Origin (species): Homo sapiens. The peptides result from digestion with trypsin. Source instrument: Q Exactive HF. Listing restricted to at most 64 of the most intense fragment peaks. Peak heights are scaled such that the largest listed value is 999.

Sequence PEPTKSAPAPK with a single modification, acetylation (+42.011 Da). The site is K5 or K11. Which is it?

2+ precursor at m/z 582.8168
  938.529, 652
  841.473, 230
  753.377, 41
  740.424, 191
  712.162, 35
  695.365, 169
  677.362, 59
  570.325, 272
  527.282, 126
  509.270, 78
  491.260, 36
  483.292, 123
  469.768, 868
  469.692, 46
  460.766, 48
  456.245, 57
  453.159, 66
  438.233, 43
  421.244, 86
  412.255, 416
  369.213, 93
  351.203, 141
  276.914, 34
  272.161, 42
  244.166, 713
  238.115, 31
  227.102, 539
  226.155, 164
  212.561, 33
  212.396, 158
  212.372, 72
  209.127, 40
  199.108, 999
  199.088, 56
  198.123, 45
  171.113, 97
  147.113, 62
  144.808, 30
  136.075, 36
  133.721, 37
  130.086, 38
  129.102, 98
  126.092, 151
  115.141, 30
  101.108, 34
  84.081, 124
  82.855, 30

Modified at K5: PEPTK[Acetyl]SAPAPK. For y2 at 244.166, y4 at 412.255 and y6 at 570.325, K5 gives a match and placement on K11 gives none.

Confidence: near certain, 99%
Labelled peaks: y1 (147.113) | y2 (244.166) | y4 (412.255) | y5 (483.292) | y6 (570.325) | y7 (740.424) | y8 (841.473) | y8++ (421.244) | y9 (938.529) | y9++ (469.768) | b2 (227.102) | b7 (753.377) | y1-H2O (129.102) | y1-NH3 (130.086) | y2-H2O (226.155) | y9-H2O++ (460.766) | a2 (199.108) | internal TK[Acetyl] (272.161) | internal PTK[Acetyl]-H2O (351.203) | internal PTK[Acetyl] (369.213) | internal PTK[Acetyl]S (456.245) | internal PTK[Acetyl]SA (527.282) | imm K-NH3 (84.081) | imm K (101.108) | imm K(ac)-NH3 (126.092)